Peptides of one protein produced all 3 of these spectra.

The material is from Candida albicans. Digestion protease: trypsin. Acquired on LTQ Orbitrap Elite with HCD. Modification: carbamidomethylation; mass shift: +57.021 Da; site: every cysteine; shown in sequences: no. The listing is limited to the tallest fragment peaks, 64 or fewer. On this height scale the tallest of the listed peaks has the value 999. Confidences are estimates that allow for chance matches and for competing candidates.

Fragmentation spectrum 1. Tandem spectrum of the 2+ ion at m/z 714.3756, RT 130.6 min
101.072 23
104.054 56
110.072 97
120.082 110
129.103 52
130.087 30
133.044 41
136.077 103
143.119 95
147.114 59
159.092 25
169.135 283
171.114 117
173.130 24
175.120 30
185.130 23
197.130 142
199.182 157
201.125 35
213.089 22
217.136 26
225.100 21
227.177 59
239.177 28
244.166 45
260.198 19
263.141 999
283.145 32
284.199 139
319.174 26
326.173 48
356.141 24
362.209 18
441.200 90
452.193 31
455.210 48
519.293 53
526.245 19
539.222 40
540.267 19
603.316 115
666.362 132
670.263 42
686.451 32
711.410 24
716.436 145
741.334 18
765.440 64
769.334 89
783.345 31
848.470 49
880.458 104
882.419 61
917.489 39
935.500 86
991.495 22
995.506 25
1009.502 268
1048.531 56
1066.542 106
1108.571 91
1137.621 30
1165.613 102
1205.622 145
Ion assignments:
263.141	y2 +PF
362.209	y3 +V
171.114	b2 +GI
284.199	b3 +I
711.410	b8
848.470	b9 +H
935.500	b10 +S
1066.542	b11 +M
1165.613	b12 +V
917.489	b10-H2O
1048.531	b11-H2O
143.119	a2
1137.621	a12
169.135	int. VP-CO
197.130	int. VP
199.182	int. II-CO
225.100	int. HS
227.177	int. II
356.141	int. HSM
455.210	int. HSMV
104.054	imm. M
110.072	imm. H
120.082	imm. F
Best candidate: GIILGDAAHSMVPF (almost certain, 99%)

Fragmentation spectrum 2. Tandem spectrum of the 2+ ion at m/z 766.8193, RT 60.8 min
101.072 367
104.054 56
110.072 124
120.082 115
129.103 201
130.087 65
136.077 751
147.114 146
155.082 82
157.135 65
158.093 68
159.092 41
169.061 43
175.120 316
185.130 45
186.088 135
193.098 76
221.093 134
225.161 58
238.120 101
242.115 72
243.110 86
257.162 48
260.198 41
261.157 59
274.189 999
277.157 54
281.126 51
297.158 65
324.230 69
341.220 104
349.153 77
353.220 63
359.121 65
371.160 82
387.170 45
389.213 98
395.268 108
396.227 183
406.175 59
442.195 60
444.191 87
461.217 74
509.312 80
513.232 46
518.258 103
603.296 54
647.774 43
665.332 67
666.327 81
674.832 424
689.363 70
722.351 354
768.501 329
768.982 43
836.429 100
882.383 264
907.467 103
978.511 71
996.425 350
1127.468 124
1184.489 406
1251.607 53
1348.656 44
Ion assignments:
175.120	y1 +R
274.189	y2 +V
389.213	y3 +D
518.258	y4 +E
665.332	y5 +F
722.351	y6 +G
882.383	y7 +C
996.425	y8 +N
1127.468	y9 +M
1184.489	y10 +G
221.093	b2 +YG
349.153	b3 +Q
406.175	b4 +G
158.093	y1-NH3
257.162	y2-NH3
647.774	y11-H2O++
193.098	a2
186.088	int. GQ
243.110	int. GQG
101.072	imm. Q
104.054	imm. M
120.082	imm. F
136.077	imm. Y
Best candidate: YGQGMNCGFEDVR (almost certain, 99%)

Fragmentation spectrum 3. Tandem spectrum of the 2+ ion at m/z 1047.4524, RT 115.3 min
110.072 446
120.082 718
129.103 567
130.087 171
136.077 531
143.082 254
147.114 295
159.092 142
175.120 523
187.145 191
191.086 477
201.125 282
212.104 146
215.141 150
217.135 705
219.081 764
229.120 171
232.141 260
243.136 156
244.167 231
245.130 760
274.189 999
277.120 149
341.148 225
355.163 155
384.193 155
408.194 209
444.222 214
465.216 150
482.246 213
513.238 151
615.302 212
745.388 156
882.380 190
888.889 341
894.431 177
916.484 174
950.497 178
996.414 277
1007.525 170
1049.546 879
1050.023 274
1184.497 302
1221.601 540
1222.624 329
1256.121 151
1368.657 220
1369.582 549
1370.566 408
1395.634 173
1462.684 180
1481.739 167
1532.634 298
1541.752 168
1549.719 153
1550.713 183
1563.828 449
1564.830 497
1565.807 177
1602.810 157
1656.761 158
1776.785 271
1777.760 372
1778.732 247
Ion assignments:
175.120	y1 +R
274.189	y2 +V
882.380	y7
996.414	y8 +N
1184.497	y10 +GM
1369.582	y12 +GQ
1532.634	y13 +Y
1776.785	y15 +PF
888.889	y15++
219.081	b2 +SM
191.086	a2
408.194	int. PFY
465.216	int. PFYG
120.082	imm. F
136.077	imm. Y
Best candidate: SMVPFYGQGMNCGFEDVR (almost certain, 99%)

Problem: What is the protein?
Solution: Kynurenine 3-monooxygenase (BNA4, Q5A7M3).

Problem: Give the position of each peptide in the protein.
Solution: GIILGDAAHSMVPF (305-318), SMVPFYGQGMNCGFEDVR (314-331), YGQGMNCGFEDVR (319-331).

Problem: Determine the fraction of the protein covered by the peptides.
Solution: Covered residues: 27/456 (6%).